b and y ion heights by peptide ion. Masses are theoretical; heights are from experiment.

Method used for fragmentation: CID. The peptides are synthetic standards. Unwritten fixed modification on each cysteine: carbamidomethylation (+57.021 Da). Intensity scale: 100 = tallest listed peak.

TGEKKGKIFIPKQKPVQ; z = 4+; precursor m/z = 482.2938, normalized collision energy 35
147.076 8 y1+
159.076 2 b2+
201.115 1 b6+++
288.119 2 b3+
300.179 2 y5++
301.169 1 b6++
343.198 8 y3+
362.222 2 y9+++
364.227 1 y6++
365.216 14 b7++
368.225 3 b10+++
400.576 9 b11+++
412.753 17 y7++
416.214 2 b4+
421.758 7 b8++
442.615 3 y11+++
443.275 11 b12+++
461.622 23 y12+++
469.295 10 y8++
471.293 35 y4+
485.961 2 b13+++
495.293 8 b9++
504.320 6 y13+++
528.659 14 b14+++
542.829 18 y9++
544.309 13 b5+
547.019 16 y14+++
551.835 50 b10++
561.010 5 b15+++
590.033 16 y15+++
594.033 100 b16+++
599.351 35 y5+
600.361 36 b11++
601.330 10 b6+
609.040 12 y16+++
663.419 1 y11++
664.408 16 b12++
691.930 4 y12++
727.446 3 y6+
728.438 3 b13++
729.425 4 b7+
755.977 3 y13++
792.485 3 b14++
824.499 7 y7+
841.012 2 b15++
842.509 2 b8+
1102.662 3 b10+

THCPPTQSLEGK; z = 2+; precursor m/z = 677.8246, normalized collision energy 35
204.134 1 y2+
239.114 23 b2+
399.145 42 b3+
533.293 2 y5+
558.771 11 y10++
627.301 5 y11++
822.356 1 b7+
859.452 4 y8+
956.505 100 y9+
1022.472 2 b9+
1116.535 51 y10+
1151.515 6 b10+

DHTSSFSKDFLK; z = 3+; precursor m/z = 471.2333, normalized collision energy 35
147.113 6 y1+
253.093 32 b2+
354.141 6 b3+
369.213 9 y6++
407.265 18 y3+
441.173 3 b4+
442.747 15 y7++
445.704 9 b8++
486.263 6 y8++
503.217 15 b9++
522.292 12 y4+
528.205 3 b5+
529.779 18 y9++
576.751 6 b10++
580.303 100 y10++
633.293 18 b11++
650.387 9 y5+
675.273 3 b6+
737.419 9 y6+
762.305 3 b7+

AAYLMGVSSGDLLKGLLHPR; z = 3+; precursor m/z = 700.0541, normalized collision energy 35
272.172 2 y2+
306.145 9 b3+
409.231 4 y3+
410.761 1 y7++
419.229 9 b4+
522.315 7 y4+
523.845 3 y9++
550.269 10 b5+
581.359 1 y10++
607.291 5 b6+
609.870 6 y11++
635.399 2 y5+
653.385 33 y12++
692.420 6 y6+
732.382 2 b15++
746.436 16 y14++
774.946 100 y15++
793.391 2 b8+
820.515 3 y7+
840.467 77 y16++
845.466 1 b17++
880.423 2 b9+
897.009 27 y17++
913.995 3 b18++
937.445 10 b10+
978.540 14 y18++

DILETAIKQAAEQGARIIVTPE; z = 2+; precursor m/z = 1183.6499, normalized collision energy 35
342.202 1 b3+
471.245 5 b4+
558.313 2 y5+
572.293 5 b5+
642.351 2 y12++
643.330 25 b6+
671.397 2 y6+
677.870 2 y13++
734.886 2 b14++
756.414 23 b7+
770.404 3 b15++
805.947 4 y15++
827.499 18 y7+
848.455 18 b16++
862.489 2 y16++
884.509 6 b8+
898.007 9 y17++
898.536 13 y8+
904.997 18 b17++
948.531 11 y18++
955.557 32 y9+
961.539 42 b18++
1011.073 92 b19++
1012.567 33 b9+
1061.597 100 b20++
1069.594 10 y20++
1083.604 31 b10+
1110.123 20 b21++
1126.136 18 y21++
1154.642 11 b11+
1212.658 20 y11+
1283.695 37 y12+
1354.733 44 y13+
1411.743 9 b13+
1468.764 3 b14+
1482.791 41 y14+
1539.801 6 b15+
1610.886 45 y15+
1695.902 7 b16+
1723.970 13 y16+
1795.007 5 y17+
1808.986 5 b17+
1896.055 4 y18+
1922.071 5 b18+

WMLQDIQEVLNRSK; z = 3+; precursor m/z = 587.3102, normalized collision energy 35
318.127 5 b2+
423.246 1 y7++
431.211 2 b3+
487.275 4 y8++
543.817 9 y9++
559.270 1 b4+
601.330 6 y10++
617.373 1 y5+
665.360 18 y11++
721.902 100 y12++
787.381 26 b6+
807.409 6 b13++

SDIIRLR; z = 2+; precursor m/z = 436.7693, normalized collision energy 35
175.119 9 y1+
203.066 2 b2+
279.198 2 y4++
288.203 5 y2+
316.150 3 b3+
335.740 100 y5++
393.253 3 y6++
429.234 1 b4+
444.304 1 y3+
557.388 2 y4+
585.336 4 b5+
670.472 2 y5+
698.420 4 b6+

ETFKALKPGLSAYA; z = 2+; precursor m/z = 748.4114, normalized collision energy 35
231.098 5 b2+
253.118 5 y2+
378.166 6 b3+
411.187 2 y4+
458.269 2 b8++
460.266 8 y9++
506.261 8 b4+
524.271 2 y5+
543.321 2 b10++
559.832 17 y11++
577.298 20 b5+
581.293 5 y6+
586.837 4 b11++
622.356 14 b12++
633.366 63 y12++
678.346 97 y7+
683.890 14 y13++
690.382 100 b6+
703.888 77 b13++
806.441 39 y8+
818.477 35 b7+
915.530 4 b8+
919.525 40 y9+
972.551 4 b9+
990.562 60 y10+
1085.635 12 b10+
1118.657 9 y11+
1172.667 1 b11+
1243.704 6 b12+
1265.725 4 y12+

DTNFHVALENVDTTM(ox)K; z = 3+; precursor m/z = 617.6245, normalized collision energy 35
217.082 5 b2+
294.148 3 y2+
331.125 2 b3+
355.673 4 y6++
357.664 3 b6++
393.182 4 b7++
395.196 9 y3+
412.695 14 y7++
449.725 17 b8++
477.216 8 y8++
478.193 5 b4+
496.244 27 y4+
514.246 42 b9++
533.758 17 y9++
569.276 4 y10++
571.267 66 b10++
611.271 100 y5+
678.315 17 b12++
687.340 2 y12++
710.339 25 y6+
714.321 6 b6+
728.839 10 b13++
760.874 3 y13++
779.363 4 b14++
785.358 19 b7+
817.896 16 y14++
824.382 31 y7+
852.880 7 b15++
898.442 20 b8+
953.424 8 y8+
1027.484 18 b9+
1066.509 3 y9+
1141.527 13 b10+

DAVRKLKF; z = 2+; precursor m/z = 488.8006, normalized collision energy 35
166.086 2 y1+
187.071 1 b2+
294.181 6 y2+
342.214 2 b6++
395.769 4 y6++
406.261 100 b7++
407.265 30 y3+
431.287 38 y7++
442.241 3 b4+
535.360 1 y4+
570.336 7 b5+
683.420 19 b6+
691.461 2 y5+
811.515 4 b7+

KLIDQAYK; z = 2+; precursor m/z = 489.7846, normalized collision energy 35
147.113 4 y1+
242.186 5 b2+
310.176 8 y2+
355.270 6 b3+
381.213 4 y3+
425.737 1 y7++
470.297 45 b4+
509.272 50 y4+
598.356 1 b5+
624.299 27 y5+
669.393 10 b6+
737.383 91 y6+
832.456 21 b7+
850.467 100 y7+